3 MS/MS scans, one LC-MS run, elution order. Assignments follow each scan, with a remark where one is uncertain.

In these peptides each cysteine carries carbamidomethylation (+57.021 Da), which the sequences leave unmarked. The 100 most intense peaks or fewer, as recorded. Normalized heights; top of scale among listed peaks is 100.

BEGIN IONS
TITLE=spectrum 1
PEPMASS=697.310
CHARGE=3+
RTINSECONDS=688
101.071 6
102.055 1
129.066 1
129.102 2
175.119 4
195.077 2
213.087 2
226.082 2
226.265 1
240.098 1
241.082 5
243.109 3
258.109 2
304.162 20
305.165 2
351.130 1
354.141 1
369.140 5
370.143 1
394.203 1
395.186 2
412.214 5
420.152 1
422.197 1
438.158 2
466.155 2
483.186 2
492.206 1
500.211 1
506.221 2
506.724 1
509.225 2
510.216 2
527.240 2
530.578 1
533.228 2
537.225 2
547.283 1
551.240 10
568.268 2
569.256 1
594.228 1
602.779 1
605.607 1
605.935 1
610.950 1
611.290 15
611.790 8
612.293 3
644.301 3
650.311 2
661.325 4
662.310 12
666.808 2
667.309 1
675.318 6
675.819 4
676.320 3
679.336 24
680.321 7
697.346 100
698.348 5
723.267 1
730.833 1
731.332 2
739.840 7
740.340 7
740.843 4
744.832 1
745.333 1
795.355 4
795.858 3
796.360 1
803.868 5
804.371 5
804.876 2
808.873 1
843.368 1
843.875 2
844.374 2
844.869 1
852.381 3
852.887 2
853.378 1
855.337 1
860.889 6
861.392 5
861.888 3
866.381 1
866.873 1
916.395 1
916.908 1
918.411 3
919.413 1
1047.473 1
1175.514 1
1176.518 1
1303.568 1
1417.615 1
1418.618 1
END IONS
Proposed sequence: no reliable match
Measured neutral mass: 2088.908 Da

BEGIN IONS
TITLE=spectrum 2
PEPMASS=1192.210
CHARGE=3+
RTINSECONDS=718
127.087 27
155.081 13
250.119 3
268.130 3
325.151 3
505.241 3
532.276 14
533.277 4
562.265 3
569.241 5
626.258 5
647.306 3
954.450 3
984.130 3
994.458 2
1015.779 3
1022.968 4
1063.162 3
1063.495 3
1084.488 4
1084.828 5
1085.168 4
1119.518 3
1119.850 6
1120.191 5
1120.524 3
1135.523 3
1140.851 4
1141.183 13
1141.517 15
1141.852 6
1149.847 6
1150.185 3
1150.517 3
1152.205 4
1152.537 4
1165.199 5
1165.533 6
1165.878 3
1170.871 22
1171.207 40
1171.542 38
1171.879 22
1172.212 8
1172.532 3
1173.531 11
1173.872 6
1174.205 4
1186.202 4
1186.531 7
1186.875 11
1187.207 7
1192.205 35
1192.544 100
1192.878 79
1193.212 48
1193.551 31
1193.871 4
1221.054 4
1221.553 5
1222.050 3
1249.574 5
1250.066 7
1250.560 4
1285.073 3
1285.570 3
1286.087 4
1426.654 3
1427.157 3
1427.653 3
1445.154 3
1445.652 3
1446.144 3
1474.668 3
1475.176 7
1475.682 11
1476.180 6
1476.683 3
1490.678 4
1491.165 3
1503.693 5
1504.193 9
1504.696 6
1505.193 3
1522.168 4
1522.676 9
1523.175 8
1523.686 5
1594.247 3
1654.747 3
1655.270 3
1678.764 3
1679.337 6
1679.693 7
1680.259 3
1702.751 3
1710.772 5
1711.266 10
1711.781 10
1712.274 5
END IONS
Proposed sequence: GPP(ox)GPM(ox)GPP(ox)GLAGPP(ox)GESGREGAP(ox)GAEGSP(ox)GRDGSP(ox)GAK
Reliability: speculative
Measured neutral mass: 3573.608 Da
Fragment annotation: 532.28 = y6 | 647.31 = y7 | 1022.97 = y22++ | 1221.05 = y26++ | 1249.57 = y27++ | 1285.07 = y28++ | 1426.65 = y31++ | 1475.18 = y32++ | 1503.69 = y33++ | 1710.77 = y37++ | 1140.85 = y37+++ | 155.08 = b2 | 268.13 = b3 | 325.15 = b4 | 569.24 = b6 | 626.26 = b7 | 1522.17 = b33++ | 1678.76 = y37-CH4SO++ | 250.12 = b3-H2O | 505.24 = b6-CH4SO | 562.27 = b7-CH4SO | 127.09 = a2 | 1170.87 = parent-CH4SO+++ | 1186.20 = parent-H2O+++ | 1192.21 = parent+++ | 533.28 = y6 isotope | 1141.18 = y37+++ isotope | 1141.52 = y37+++ 2nd isotope | 1141.85 = y37+++ 3rd isotope | 1171.21 = parent-CH4SO+++ isotope | 1171.54 = parent-CH4SO+++ 2nd isotope | 1171.88 = parent-CH4SO+++ 3rd isotope | 1186.53 = parent-H2O+++ isotope | 1186.88 = parent-H2O+++ 2nd isotope | 1187.21 = parent-H2O+++ 3rd isotope | 1192.54 = parent+++ isotope | 1192.88 = parent+++ 2nd isotope | 1193.21 = parent+++ 3rd isotope | 1221.55 = y26++ isotope | 1222.05 = y26++ 2nd isotope | 1250.07 = y27++ isotope | 1250.56 = y27++ 2nd isotope | 1285.57 = y28++ isotope | 1427.16 = y31++ isotope | 1427.65 = y31++ 2nd isotope | 1475.68 = y32++ isotope | 1476.18 = y32++ 2nd isotope | 1476.68 = y32++ 3rd isotope | 1504.19 = y33++ isotope | 1504.70 = y33++ 2nd isotope | 1505.19 = y33++ 3rd isotope | 1522.68 = b33++ isotope | 1523.18 = b33++ 2nd isotope | 1523.69 = b33++ 3rd isotope | 1711.27 = y37++ isotope | 1711.78 = y37++ 2nd isotope | 1712.27 = y37++ 3rd isotope

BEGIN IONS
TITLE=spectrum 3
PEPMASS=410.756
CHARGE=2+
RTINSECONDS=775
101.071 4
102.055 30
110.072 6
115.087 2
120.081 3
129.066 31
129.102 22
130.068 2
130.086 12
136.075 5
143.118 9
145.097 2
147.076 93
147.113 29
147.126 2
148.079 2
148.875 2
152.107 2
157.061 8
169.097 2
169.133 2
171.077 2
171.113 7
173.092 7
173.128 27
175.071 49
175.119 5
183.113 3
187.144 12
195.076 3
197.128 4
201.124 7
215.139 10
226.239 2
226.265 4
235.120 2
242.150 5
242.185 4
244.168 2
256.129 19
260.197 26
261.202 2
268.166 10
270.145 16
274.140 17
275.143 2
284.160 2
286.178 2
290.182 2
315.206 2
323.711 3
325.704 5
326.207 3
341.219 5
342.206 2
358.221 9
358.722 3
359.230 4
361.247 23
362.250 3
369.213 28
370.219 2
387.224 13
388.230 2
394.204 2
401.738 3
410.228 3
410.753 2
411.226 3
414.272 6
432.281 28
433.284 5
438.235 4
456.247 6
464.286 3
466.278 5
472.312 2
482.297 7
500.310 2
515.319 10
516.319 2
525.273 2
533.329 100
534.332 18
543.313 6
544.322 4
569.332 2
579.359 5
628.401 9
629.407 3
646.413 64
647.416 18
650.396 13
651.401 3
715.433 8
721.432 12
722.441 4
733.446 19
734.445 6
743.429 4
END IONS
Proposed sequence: VAALYKR
Reliability: good
Theoretical neutral mass: 819.4967 Da; Taxon: Homo sapiens; Measured neutral mass: 819.497 Da; Specificity: one end was not made by the enzyme
Fragment annotation: 175.12 = y1 | 466.28 = y3 | 579.36 = y4 | 290.18 = y4++ | 650.40 = y5 | 325.70 = y5++ | 721.43 = y6 | 171.11 = b2 | 242.15 = b3 | 143.12 = a2 | 410.75 = parent++ | 136.08 = imm. Y | 326.21 = y5++ isotope | 651.40 = y5 isotope | 722.44 = y6 isotope

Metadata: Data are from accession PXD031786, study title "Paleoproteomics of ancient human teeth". Organism: Homo sapiens. Sample details: material: ancient tooth. Protein cleavage by trypsin. Data acquired on Orbitrap Exploris 480.